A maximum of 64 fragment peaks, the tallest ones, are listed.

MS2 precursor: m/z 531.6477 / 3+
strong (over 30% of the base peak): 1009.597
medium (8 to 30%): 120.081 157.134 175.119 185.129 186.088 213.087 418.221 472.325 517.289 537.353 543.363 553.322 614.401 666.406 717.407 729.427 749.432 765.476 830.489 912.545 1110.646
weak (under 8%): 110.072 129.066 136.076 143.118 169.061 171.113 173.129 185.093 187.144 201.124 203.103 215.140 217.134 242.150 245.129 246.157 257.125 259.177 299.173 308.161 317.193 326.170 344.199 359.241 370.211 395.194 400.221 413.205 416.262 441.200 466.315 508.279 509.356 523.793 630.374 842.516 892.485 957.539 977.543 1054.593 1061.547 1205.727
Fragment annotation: 175.12 = y1 | 246.16 = y2 | 317.19 = y3 | 416.26 = y4 | 553.32 = y5 | 666.41 = y6 | 765.48 = y7 | 912.55 = y8 | 1009.60 = y9 | 1110.65 = y10 | 185.13 = b2 | 242.15 = b3 | 370.21 = b4 | 1205.73 = y11-H2O | 157.13 = a2 | 129.07 = internal AG | 143.12 = internal VA-CO | 171.11 = internal VA | 186.09 = internal GQ | 187.14 = internal LT-CO | 215.14 = internal LT | 217.13 = internal PF-CO | 245.13 = internal PF | 257.13 = internal AGQ | 299.17 = internal GQL | 344.20 = internal PFV | 400.22 = internal GQLT | 110.07 = imm. H | 120.08 = imm. F
Best match: LAGQLTPFVLHVAAR
Estimated probability: 0.99
Formula: C74H121N21O18 | Error: +0.9 ppm | Cleavages seen: 13 of 14 | Stretches of unproven order: L1-A2

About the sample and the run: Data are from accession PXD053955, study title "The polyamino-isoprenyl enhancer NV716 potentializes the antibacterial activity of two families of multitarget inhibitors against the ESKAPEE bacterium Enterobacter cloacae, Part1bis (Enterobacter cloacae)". The sample material stems from Enterobacter cloacae. Sample conditions: strain: ATCC 23355; material: cell lysate; extract: streptavidin enrichment of click-labelled proteins. Digestion protease: trypsin. Mass spectrometer: Q Exactive Plus. Fragment m/z values are singly charged equivalents where a charge could be assigned, and as recorded otherwise.